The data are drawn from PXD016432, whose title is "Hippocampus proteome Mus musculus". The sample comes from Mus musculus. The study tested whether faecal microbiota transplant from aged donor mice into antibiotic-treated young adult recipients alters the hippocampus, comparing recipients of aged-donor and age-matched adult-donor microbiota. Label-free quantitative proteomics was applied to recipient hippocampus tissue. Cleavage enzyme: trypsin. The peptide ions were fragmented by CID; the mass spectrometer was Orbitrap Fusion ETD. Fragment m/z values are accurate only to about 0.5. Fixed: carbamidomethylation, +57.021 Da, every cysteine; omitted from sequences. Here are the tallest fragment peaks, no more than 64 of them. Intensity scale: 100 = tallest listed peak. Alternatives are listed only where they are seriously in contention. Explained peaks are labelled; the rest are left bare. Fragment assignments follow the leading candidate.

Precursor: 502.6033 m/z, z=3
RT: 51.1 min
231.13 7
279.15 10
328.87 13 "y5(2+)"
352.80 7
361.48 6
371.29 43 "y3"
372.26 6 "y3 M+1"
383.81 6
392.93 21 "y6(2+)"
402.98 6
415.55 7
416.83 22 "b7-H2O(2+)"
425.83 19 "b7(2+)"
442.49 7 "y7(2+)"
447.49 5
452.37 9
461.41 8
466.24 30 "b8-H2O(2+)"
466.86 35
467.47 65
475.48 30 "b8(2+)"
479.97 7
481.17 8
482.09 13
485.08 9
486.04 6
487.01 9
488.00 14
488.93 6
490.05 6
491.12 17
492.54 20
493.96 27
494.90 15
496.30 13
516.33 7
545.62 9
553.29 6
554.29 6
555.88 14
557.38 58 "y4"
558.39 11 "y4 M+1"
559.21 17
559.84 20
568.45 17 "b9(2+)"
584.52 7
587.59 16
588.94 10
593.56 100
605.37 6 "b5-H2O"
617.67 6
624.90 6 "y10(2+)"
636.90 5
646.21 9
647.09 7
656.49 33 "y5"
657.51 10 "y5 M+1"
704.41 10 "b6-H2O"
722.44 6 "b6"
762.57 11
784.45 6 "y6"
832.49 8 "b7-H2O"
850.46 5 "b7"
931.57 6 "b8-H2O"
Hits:
1) EKFSMVQVWPVR (confident)
Monoisotopic mass: 1504.7861 Da | Backbone bonds with an ion: 6 of 11 | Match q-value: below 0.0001 | Protein match: V-type proton ATPase catalytic subunit A (Atp6v1a, P50516) | Location: 201-212 | Taxon: Mus musculus | Neutral mass: 1504.788 Da | Stretches of unproven order: E1-K2, F3-M5, P10-R12